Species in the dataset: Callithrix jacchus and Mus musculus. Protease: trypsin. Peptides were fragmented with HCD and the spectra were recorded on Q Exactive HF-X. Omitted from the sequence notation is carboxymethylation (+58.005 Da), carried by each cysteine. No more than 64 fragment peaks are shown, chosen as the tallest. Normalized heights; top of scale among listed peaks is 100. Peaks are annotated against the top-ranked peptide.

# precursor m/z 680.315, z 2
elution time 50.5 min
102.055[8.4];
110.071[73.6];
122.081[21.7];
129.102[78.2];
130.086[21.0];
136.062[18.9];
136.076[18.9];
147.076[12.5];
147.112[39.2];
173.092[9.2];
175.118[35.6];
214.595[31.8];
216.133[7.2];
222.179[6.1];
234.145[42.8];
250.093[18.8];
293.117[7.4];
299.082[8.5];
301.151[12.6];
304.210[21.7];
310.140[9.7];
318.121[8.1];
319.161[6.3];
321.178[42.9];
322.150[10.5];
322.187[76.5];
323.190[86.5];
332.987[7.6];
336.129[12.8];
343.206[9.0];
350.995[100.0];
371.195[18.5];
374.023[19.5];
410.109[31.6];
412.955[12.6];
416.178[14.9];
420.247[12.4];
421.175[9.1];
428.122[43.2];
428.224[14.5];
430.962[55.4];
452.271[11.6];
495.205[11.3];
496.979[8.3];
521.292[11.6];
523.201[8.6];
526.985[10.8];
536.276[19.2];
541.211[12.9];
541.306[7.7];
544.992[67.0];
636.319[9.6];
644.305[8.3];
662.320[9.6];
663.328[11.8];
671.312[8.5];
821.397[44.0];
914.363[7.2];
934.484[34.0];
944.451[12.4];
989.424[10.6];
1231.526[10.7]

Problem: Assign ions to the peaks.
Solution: 102.06 (Imm-E), 110.07 (Imm-H), 129.10 (y1-H2O), 130.09 (y1-NH3), 147.11 (y1), 216.13 (y2-H2O), 234.15 (y2), 301.15 (b3), 416.18 (b4), 428.22 (y4), 541.31 (y5), 671.31 (p-H2O²⁺), 944.45 (y8), 989.42 (b9), 1231.53 (y11)

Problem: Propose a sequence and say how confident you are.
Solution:
1. KGDDCELLGHSK, 99%

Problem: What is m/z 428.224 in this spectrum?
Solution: The ion observed at m/z 428.224 is y4. It represents the last 4 residues (GHSK), charge 1+.